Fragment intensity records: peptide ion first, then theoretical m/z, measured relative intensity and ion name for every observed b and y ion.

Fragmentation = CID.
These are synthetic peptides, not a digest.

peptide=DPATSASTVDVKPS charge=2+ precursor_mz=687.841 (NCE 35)
203.103 210 "y2"
284.124 50 "b3"
331.198 559 "y3"
385.172 80 "b4"
430.266 140 "y4"
472.204 20 "b5"
543.241 120 "b6"
545.293 280 "y5"
546.283 50 "y11^2"
630.273 140 "b7"
635.320 50 "b13^2"
644.361 120 "y6"
731.321 50 "b8"
745.409 100 "y7"
830.389 190 "b9"
832.441 250 "y8"
903.478 110 "y9"
945.416 180 "b10"
990.510 220 "y10"
1044.484 999 "b11"
1091.558 120 "y11"
1162.595 20 "y12"
1172.579 679 "b12"

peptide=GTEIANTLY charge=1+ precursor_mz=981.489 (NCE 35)
472.240 53 "b5"
510.256 53 "y4"
581.293 79 "y5"
586.283 79 "b6"
687.331 237 "b7"
694.377 79 "y6"
800.415 999 "b8"

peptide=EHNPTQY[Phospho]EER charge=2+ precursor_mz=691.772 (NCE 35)
267.109 110 "b2"
304.162 130 "y2"
381.152 190 "b3"
433.204 70 "y3"
453.174 40 "y6^2"
475.674 50 "b7^2"
501.700 50 "y7^2"
540.195 10 "b8^2"
558.721 230 "y8^2"
579.252 30 "b5"
604.716 190 "b9^2"
627.251 180 "y9^2"
676.234 370 "y4"
804.292 20 "y5"
905.340 60 "y6"
950.340 50 "b7"
1002.393 999 "y7"
1079.383 60 "b8"
1116.436 500 "y8"
1208.426 50 "b9"
1253.495 20 "y9"

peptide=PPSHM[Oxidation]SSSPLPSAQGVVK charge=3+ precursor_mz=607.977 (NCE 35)
195.113 30 "b2"
246.181 10 "y2"
327.139 10 "b6^2"
370.655 30 "b7^2"
393.229 669 "y8^2"
402.271 20 "y4"
414.171 40 "b8^2"
419.204 20 "b4"
462.698 160 "b9^2"
498.298 180 "y10^2"
519.240 689 "b10^2"
530.330 20 "y5"
541.814 50 "y11^2"
567.766 40 "b11^2"
601.367 180 "y6"
646.801 10 "b13^2"
688.399 90 "y7"
710.830 20 "b14^2"
739.341 10 "b15^2"
740.303 20 "b7"
785.452 999 "y8"
788.875 30 "b16^2"
814.409 70 "y16^2"
827.335 350 "b8"
838.409 30 "b17^2"
898.536 30 "y9"
995.588 50 "y10"
1037.472 340 "b10"

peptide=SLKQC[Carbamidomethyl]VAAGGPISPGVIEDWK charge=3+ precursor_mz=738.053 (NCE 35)
329.218 10 "b3"
333.192 140 "y2"
394.210 20 "b7^2"
395.211 20 "y6^2"
423.721 10 "y7^2"
429.729 30 "b8^2"
448.219 50 "y3"
457.277 30 "b4"
458.239 20 "b9^2"
472.248 340 "y8^2"
486.750 70 "b10^2"
515.764 210 "y9^2"
535.277 40 "b11^2"
572.306 30 "y10^2"
577.262 220 "y4"
591.819 220 "b12^2"
617.308 100 "b5"
620.832 519 "y11^2"
635.335 490 "b13^2"
649.343 230 "y12^2"
677.854 180 "y13^2"
683.861 30 "b14^2"
690.346 240 "y5"
712.372 40 "b15^2"
713.372 160 "y14^2"
716.376 220 "b6"
748.891 40 "y15^2"
761.906 120 "b16^2"
787.413 110 "b7"
789.414 40 "y6"
798.425 40 "y16^2"
818.448 90 "b17^2"
846.436 80 "y7"
858.450 140 "b8"
878.440 30 "y17^2"
882.969 60 "b18^2"
915.472 140 "b9"
940.483 300 "b19^2"
942.470 90 "y18^2"
943.488 999 "y8"
972.493 410 "b10"
1006.517 100 "y19^2"
1030.520 549 "y9"
1033.522 80 "b20^2"
1063.059 10 "y20^2"
1069.546 20 "b11"
1143.604 50 "y10"
1182.630 90 "b12"
1240.657 140 "y11"
1269.662 110 "b13"
1297.679 30 "y12"
1354.700 50 "y13"

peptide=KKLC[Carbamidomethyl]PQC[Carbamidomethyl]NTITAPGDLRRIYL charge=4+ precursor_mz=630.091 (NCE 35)
257.197 20 "b2"
314.186 10 "b5^2"
360.729 100 "y5^2"
370.281 30 "b3"
378.215 20 "b6^2"
408.249 10 "y3"
417.271 999 "y6^2"
458.231 30 "b7^2"
463.273 10 "y12^3"
515.252 50 "b8^2"
530.312 120 "b4"
534.970 20 "y14^3"
551.822 100 "y9^2"
562.276 30 "b15^3"
564.350 100 "y4"
565.776 110 "b9^2"
587.341 140 "y10^2"
588.314 50 "y15^3"
599.971 60 "b16^3"
637.864 739 "y11^2"
652.005 20 "b17^3"
663.351 430 "y17^3"
672.842 40 "b11^2"
694.406 579 "y12^2"
708.360 110 "b12^2"
716.694 160 "y18^3"
744.930 280 "y13^2"
754.389 40 "y19^3"
755.423 50 "b6"
756.887 30 "b13^2"
785.397 20 "b14^2"
796.088 10 "b20^3"
797.087 250 "y20^3"
801.952 250 "y14^2"
833.536 90 "y6"
842.911 649 "b15^2"
881.967 130 "y15^2"
915.454 20 "b7"
945.996 10 "y16^2"
994.523 40 "y17^2"
1029.497 20 "b8"
1130.545 20 "b9"

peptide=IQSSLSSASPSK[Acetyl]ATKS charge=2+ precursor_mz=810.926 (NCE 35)
242.150 40 "b2"
329.182 30 "b3"
335.193 70 "y3"
406.230 140 "y4"
416.214 60 "b4"
424.230 20 "y8^2"
459.748 20 "y9^2"
503.264 30 "y10^2"
529.298 110 "b5"
576.335 80 "y5"
608.314 20 "b12^2"
616.330 50 "b6"
643.833 80 "b13^2"
646.838 190 "y13^2"
663.367 120 "y6"
690.354 120 "y14^2"
694.357 20 "b14^2"
703.362 120 "b7"
754.384 120 "y15^2"
758.404 30 "b15^2"
760.420 939 "y7"
774.399 330 "b8"
847.452 819 "y8"
861.431 220 "b9"
918.489 400 "y9"
958.484 40 "b10"
1005.521 519 "y10"
1045.516 70 "b11"
1092.553 999 "y11"
1205.637 370 "y12"
1215.622 110 "b12"
1286.659 100 "b13"
1292.669 170 "y13"
1379.701 589 "y14"
1387.706 200 "b14"